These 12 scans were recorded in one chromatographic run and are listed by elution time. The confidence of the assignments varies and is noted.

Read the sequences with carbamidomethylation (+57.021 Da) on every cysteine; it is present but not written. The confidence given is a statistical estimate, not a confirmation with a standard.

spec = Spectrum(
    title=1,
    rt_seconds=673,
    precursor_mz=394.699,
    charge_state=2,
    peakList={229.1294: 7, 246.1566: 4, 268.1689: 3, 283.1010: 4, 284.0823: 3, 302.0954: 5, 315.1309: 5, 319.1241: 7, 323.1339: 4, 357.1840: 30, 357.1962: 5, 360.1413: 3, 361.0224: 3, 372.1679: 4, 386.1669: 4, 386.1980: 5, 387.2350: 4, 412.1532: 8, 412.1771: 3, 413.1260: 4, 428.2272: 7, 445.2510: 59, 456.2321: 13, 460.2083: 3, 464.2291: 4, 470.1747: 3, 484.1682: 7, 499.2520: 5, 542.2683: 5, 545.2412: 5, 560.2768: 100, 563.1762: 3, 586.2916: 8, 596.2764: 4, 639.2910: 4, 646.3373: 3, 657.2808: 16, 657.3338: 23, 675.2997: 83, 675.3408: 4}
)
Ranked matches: {"IDDAQAR": 0.95}
Elemental formula: C31H53N11O13
Protein: Phosphoglucosamine mutase (glmM, B8GXK7)
Peak labels: y2-NH3 at 229.1294 | y2 at 246.1566 | internal DAQ at 315.1309 | y3-NH3 at 357.1840 | internal DAQA at 386.1669 | y4-NH3 at 428.2272 | y4 at 445.2510 | y5-H2O at 542.2683 | y5 at 560.2768 | b6-H2O at 596.2764 | y6 at 675.2997

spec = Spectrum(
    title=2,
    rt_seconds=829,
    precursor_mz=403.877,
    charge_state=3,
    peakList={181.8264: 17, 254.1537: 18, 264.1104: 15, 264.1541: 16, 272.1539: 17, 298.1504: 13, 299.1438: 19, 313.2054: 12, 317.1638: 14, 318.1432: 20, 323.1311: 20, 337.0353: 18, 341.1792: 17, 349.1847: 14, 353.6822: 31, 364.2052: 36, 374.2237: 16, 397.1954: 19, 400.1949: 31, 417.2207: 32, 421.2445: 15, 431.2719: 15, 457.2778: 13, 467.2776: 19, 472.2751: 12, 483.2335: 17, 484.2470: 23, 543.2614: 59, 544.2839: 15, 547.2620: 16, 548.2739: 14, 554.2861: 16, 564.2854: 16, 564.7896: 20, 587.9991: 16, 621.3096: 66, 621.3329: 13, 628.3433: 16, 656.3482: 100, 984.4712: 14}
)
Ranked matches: {"HVVM[Oxidation]ALGHSSR": 0.90}
Elemental formula: C50H84N18O15S
Protein: FAD-dependent dehydrogenase (CCNA_01490, A0A0H3C7H0)
Peak labels: y3 at 349.1847 | b7-H2O++ at 353.6822 | b4 at 483.2335 | y5 at 543.2614 | b5 at 554.2861 | y6 at 656.3482

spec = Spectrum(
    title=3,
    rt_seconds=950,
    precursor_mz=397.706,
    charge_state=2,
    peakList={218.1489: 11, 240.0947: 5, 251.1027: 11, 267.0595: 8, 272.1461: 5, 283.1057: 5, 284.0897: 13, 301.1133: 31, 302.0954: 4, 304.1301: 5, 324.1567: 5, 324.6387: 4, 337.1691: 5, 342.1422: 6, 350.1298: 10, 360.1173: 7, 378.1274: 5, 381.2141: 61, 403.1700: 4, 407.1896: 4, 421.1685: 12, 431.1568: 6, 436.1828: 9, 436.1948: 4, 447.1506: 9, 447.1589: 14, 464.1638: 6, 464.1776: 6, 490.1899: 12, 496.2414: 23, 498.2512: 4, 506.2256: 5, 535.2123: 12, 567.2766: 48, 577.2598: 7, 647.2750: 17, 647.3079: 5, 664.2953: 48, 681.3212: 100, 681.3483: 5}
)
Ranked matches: {"INADYAK": 0.99}
Elemental formula: C35H55N9O12
Protein: Ferredoxin-1 (fdxA, Q45972)
Peak labels: y2 at 218.1489 | internal NAD at 301.1133 | y3 at 381.2141 | internal ADYA at 421.1685 | internal NADY at 464.1776 | y4 at 496.2414 | y5 at 567.2766 | b5 at 577.2598 | y6-NH3 at 664.2953 | y6 at 681.3212

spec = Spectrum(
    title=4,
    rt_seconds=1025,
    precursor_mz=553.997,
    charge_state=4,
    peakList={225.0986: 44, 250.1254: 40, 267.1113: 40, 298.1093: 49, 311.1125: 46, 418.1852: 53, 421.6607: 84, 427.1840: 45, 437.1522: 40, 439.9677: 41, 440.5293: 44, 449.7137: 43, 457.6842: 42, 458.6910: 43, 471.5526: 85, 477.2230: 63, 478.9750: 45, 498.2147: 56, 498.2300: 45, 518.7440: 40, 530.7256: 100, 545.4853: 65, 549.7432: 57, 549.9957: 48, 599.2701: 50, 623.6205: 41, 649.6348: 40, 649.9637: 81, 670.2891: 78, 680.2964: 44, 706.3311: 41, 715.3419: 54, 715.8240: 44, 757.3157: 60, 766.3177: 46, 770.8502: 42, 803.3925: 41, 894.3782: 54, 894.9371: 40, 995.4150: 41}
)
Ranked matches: {"EHHDHGAPSHITHSGDAHDR": 0.90}
Elemental formula: C90H129N35O32
Protein: Host cell attachment protein (CCNA_02604, A0A0H3CAZ2)
Peak labels: b2 at 267.1113 | b12+++ at 440.5293 | y13+++ at 477.2230 | y9++ at 498.2147 | p-NH3++++ at 549.7432 | p-NH3++++ iso1 at 549.9957 | y18+++ at 649.6348 | y18+++ iso1 at 649.9637 | y6 at 670.2891 | b19+++ at 680.2964 | y13-H2O++ at 706.3311 | y13++ at 715.3419 | y7 at 757.3157 | y15-NH3++ at 770.8502 | y8 at 894.3782 | y9 at 995.4150

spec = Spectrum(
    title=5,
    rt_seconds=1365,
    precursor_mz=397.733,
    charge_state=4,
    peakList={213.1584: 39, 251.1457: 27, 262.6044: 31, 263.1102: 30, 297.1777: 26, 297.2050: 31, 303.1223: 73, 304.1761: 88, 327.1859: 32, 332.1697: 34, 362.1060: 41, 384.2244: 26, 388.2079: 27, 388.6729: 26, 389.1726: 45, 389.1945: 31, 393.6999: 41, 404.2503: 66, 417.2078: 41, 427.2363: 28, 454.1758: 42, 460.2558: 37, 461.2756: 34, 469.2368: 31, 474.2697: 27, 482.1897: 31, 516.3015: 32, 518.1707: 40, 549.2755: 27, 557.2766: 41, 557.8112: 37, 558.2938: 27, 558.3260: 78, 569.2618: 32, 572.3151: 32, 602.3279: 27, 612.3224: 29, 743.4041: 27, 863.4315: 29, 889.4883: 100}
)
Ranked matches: {"LVVLHHPPHPGAVSK": 0.90}
Elemental formula: C74H118N22O17
Protein: Phosphohydrolase, Icc family (CCNA_01216, A0A0H3C7L2)
Peak labels: b2 at 213.1584 | internal HPP at 332.1697 | y8-NH3++ at 388.2079 | internal PHPG at 389.1945 | y4 at 404.2503 | y5 at 461.2756 | y6 at 558.3260 | y9 at 889.4883

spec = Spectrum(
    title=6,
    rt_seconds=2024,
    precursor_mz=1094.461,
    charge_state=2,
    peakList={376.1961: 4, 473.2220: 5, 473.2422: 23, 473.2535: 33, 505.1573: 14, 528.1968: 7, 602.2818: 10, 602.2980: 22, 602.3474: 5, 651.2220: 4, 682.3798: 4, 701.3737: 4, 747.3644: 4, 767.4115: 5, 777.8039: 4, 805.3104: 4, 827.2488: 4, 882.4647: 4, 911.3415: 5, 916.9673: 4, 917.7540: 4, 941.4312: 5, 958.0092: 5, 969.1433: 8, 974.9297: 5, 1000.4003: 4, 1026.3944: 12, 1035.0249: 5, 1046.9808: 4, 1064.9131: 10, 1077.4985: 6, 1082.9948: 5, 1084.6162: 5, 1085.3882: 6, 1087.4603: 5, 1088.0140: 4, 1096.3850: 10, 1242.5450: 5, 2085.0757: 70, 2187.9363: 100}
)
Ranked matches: {"SAM[Oxidation]EESM[Oxidation]LDFAENVEPNSR": 0.90}
Elemental formula: C88H138N24O37S2
Protein: 2Fe-2S ferredoxin (fdxB, P37098)
Peak labels: y3 at 376.1961 | y4 at 473.2422 | y5 at 602.2818 | b6 at 651.2220 | b8 at 911.3415

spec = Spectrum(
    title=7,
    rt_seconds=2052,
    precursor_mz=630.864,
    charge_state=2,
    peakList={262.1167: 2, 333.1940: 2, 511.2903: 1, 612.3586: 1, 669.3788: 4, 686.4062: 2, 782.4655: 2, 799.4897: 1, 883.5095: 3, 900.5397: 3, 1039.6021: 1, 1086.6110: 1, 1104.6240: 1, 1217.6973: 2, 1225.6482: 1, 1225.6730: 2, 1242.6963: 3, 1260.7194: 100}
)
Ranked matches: {"GFGVTLGNALRR": 0.90}
Elemental formula: C55H93N19O15
Protein: DNA-directed RNA polymerase subunit alpha (rpoA, B8H4F8)
Peak labels: b3 at 262.1167 | y5-NH3 at 612.3586 | y6-NH3 at 669.3788 | y6 at 686.4062 | y7-NH3 at 782.4655 | y7 at 799.4897 | y8-NH3 at 883.5095 | y8 at 900.5397 | y10-NH3 at 1039.6021 | b11 at 1086.6110 | p at 1260.7194

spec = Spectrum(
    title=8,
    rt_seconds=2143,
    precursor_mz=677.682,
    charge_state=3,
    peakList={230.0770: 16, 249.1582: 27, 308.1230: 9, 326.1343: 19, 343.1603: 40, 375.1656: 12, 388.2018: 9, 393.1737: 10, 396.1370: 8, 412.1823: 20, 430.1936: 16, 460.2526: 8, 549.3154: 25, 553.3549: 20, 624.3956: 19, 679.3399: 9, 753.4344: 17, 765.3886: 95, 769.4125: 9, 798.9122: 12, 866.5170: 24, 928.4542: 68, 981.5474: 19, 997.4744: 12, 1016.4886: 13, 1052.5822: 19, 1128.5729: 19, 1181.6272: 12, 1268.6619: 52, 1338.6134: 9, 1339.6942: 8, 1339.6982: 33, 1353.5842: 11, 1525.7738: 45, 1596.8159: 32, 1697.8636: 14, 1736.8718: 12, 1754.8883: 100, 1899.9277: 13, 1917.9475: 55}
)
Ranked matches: {"IYGTAWASEADLEAHLKR": 0.99}
Elemental formula: C91H139N25O28
Protein: Threonine--tRNA ligase (thrS, B8GZS7)
Peak labels: a2 at 249.1582 | y4 at 553.3549 | y5 at 624.3956 | y6 at 753.4344 | y14++ at 798.9122 | y7 at 866.5170 | y8 at 981.5474 | y9 at 1052.5822 | y10 at 1181.6272 | y11 at 1268.6619 | y12 at 1339.6982 | y13 at 1525.7738 | y14 at 1596.8159 | y15 at 1697.8636 | y16-H2O at 1736.8718 | y16 at 1754.8883 | y17-H2O at 1899.9277 | y17 at 1917.9475

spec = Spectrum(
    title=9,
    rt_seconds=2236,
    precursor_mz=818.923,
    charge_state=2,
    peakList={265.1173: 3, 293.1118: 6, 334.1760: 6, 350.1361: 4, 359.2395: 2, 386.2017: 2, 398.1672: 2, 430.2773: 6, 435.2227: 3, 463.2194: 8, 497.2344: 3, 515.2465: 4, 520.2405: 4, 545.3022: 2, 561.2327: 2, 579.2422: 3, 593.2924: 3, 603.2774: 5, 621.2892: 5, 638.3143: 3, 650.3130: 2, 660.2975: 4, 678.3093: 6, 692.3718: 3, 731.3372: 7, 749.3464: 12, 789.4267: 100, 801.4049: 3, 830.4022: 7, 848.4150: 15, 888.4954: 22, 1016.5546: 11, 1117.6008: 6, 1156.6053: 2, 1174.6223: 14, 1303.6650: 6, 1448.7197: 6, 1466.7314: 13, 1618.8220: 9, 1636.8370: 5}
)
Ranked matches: {"AVYEGTQVPFDAAIR": 0.99}
Elemental formula: C74H113N19O23
Protein: Multifunctional fatty acid oxidation complex subunit alpha FadJ (CCNA_00074, A0A0H3C4F3)
Peak labels: internal YE-CO at 265.1173 | internal YE at 293.1118 | b3 at 334.1760 | internal YEG at 350.1361 | y3 at 359.2395 | internal GTQV at 386.2017 | y4 at 430.2773 | a4 at 435.2227 | b4 at 463.2194 | b5 at 520.2405 | y5 at 545.3022 | a6 at 593.2924 | b6-H2O at 603.2774 | b6 at 621.2892 | y6 at 692.3718 | b7-H2O at 731.3372 | b7 at 749.3464 | y7 at 789.4267 | b8-H2O at 830.4022 | b8 at 848.4150 | y8 at 888.4954 | y9 at 1016.5546 | y10 at 1117.6008 | y11-H2O at 1156.6053 | y11 at 1174.6223 | y12 at 1303.6650 | y13-H2O at 1448.7197 | y13 at 1466.7314 | p at 1636.8370

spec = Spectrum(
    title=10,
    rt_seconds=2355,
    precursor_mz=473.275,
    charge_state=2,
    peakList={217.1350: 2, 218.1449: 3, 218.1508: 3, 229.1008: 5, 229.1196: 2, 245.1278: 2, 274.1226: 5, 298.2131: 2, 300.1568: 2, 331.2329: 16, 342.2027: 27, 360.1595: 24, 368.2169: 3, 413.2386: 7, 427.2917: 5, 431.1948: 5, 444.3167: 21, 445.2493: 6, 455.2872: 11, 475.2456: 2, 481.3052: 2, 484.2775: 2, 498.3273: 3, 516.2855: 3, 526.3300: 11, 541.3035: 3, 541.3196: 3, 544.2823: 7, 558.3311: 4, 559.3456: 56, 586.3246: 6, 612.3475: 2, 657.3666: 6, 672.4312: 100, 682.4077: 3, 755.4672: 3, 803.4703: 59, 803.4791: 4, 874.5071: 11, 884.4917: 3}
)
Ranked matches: {"AAMLDLLAK": 0.99}
Elemental formula: C42H76N10O12S
Protein: Lysine--tRNA ligase (lysS, B8GXH3)
Peak labels: y2 at 218.1508 | internal LD at 229.1196 | b3 at 274.1226 | internal LLA at 298.2131 | y3 at 331.2329 | internal LDL at 342.2027 | internal MLD at 360.1595 | internal DLLA at 413.2386 | y4-NH3 at 427.2917 | internal AMLD at 431.1948 | y4 at 444.3167 | internal LDLL at 455.2872 | y5 at 559.3456 | y6 at 672.4312 | y7 at 803.4703 | y8 at 874.5071

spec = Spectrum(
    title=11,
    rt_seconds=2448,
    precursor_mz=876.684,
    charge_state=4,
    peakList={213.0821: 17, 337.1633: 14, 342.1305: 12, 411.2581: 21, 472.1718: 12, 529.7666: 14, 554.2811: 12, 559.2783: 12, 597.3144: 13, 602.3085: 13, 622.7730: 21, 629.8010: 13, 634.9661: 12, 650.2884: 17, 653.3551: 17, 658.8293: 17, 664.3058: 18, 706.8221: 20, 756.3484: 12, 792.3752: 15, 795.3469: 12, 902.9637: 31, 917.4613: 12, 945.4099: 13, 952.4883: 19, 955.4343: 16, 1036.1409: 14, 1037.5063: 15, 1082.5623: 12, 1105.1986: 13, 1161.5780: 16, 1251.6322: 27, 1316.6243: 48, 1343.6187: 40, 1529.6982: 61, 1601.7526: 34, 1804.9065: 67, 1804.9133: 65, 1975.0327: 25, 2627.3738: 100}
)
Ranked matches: {"SVVM[Oxidation]DLNHTPAYNAAVPDLIDITPDEVAQHNK": 0.60, "something else": 0.40}
Peak labels: internal AQH at 337.1633 | internal PDE at 342.1305 | internal PDLID at 554.2811 | y5 at 597.3144 | y16+++ at 602.3085 | b12-NH3++ at 664.3058 | b14-H2O++ at 756.3484 | b15-NH3++ at 792.3752 | y16++ at 902.9637 | y17++ at 952.4883 | y9 at 1037.5063 | y11 at 1251.6322 | b14 at 1529.6982 | y16 at 1804.9065 | y18 at 1975.0327

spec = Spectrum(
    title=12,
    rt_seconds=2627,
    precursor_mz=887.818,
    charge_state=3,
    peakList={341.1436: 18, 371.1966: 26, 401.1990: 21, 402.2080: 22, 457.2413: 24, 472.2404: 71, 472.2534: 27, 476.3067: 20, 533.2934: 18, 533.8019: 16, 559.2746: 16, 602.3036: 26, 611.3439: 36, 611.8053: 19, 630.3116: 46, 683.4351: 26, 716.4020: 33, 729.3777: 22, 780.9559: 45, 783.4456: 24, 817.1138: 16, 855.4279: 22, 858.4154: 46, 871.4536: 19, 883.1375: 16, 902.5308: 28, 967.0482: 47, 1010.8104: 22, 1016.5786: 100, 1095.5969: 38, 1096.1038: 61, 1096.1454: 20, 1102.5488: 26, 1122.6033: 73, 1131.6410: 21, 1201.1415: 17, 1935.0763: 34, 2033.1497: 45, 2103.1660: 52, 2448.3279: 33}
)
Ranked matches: {"TLDAASAVEMLKPLVGPQGQVVANPR": 0.90}
Elemental formula: C116H197N33O36S
Protein: Type II secretion pathway protein D (pulD, A0A0H3C3Y1)
Peak labels: b4 at 401.1990 | b5 at 472.2404 | y10++ at 533.2934 | b6 at 559.2746 | y12++ at 611.3439 | b7 at 630.3116 | y14++ at 716.4020 | b8 at 729.3777 | y7 at 783.4456 | b9 at 858.4154 | y17++ at 902.5308 | y18++ at 967.0482 | y19++ at 1016.5786 | y21++ at 1095.5969 | y21++ iso1 at 1096.1038 | b11 at 1102.5488 | y11 at 1122.6033 | y20 at 2103.1660

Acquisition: The material is from Caulobacter vibrioides NA1000. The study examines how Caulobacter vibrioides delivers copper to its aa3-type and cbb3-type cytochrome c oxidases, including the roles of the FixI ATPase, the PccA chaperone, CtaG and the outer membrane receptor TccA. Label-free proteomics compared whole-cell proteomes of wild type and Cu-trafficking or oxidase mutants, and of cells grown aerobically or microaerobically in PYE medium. Digestion of the proteins employed trypsin. Acquisition instrument: timsTOF Pro.